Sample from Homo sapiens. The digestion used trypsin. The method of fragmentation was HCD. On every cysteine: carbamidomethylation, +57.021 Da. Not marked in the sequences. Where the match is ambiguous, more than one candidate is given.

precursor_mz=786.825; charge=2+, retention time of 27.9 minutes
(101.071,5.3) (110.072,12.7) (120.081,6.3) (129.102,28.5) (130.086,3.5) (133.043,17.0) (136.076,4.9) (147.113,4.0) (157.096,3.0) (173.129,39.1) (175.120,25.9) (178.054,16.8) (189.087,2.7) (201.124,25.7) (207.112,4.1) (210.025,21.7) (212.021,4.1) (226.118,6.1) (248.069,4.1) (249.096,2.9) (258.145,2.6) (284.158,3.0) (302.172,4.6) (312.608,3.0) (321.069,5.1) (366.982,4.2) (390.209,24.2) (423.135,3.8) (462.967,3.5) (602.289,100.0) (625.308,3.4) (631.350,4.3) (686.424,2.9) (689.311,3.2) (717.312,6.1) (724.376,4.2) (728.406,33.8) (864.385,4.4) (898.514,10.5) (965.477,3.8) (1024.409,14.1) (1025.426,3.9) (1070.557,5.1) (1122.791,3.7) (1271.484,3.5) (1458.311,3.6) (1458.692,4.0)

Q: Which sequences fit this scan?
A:
- SITSCCFDPDSQR (99%)

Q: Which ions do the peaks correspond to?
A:
602.289	y5
173.129	a2
175.120	y1
201.124	b2
390.209	y3
133.043	imm(C(cam))
1024.409	y8
120.081	imm(F)
717.312	y6
101.071	imm(Q)
321.069	internal-CC
302.172	b3
864.385	y7
248.069	internal-SC
423.135	internal-CFD
1271.484	y10
284.158	b3-18
189.087	internal-TS